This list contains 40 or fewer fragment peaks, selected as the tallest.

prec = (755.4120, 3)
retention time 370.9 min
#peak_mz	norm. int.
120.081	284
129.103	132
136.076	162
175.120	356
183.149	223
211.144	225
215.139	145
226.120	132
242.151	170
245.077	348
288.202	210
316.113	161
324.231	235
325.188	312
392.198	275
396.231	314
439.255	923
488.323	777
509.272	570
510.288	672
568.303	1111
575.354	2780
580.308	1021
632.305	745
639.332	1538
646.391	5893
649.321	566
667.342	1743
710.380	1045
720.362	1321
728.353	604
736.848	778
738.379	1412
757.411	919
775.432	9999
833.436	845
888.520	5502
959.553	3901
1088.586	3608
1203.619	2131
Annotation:
  175.120 y1
  183.149 internal-PI-CO
  211.144 internal-PI
  245.077 internal-DE
  288.202 y2
  316.113 internal-DEA
  324.231 internal-PIL
  325.188 internal-PNL
  439.255 internal-PILD
  488.323 y4
  509.272 internal-PSPNL
  568.303 internal-PILDE
  575.354 y5
  580.308 internal-PSPNLA
  639.332 internal-PILDEA
  646.391 y6
  649.321 b7-H2O
  667.342 b7
  710.380 a8
  720.362 b8-H2O
  738.379 b8
  757.411 y7-H2O
  775.432 y7
  888.520 y8
  959.553 y9
  1088.586 y10
  1203.619 y11
First choice: ASPSPNLAPILDEALEASSLLR
Conf.: confident
Could also be: none in contention
Molecular formula: C99H166N26O34
Monoisotopic mass: 2263.2060 Da
Precursor error: +3.6 ppm
Explained intensity: 90%
Bonds covered: 12 of 21
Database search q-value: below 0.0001

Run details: Species listed for the study: Homo sapiens and Toxoplasma gondii RH. The sample: strain: RH AP2XII-1 mAID / AP2XI-2 mAID; material: infected human foreskin fibroblast cells; genotype: AP2XII-1 and AP2XI-2 conditional double knockdown (auxin-inducible degron); treatment: indole-3-acetic acid (AP2 depletion); time: 48 h; medium: DMEM with 10% fetal bovine serum. Digestion was done with trypsin. The instrument was Q Exactive HF.